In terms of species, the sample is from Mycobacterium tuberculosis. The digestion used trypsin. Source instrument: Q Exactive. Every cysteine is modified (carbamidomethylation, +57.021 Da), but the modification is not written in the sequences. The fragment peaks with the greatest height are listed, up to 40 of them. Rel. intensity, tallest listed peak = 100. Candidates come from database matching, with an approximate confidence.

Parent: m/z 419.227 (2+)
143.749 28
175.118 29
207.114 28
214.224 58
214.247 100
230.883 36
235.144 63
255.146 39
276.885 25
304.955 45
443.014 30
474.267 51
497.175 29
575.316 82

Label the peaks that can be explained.
y1 = 175.118, y4 = 474.267, y5 = 575.316, y2-NH3 = 255.146, a2 = 235.144

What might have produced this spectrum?
VYTTTPR
How sure: very high, 98%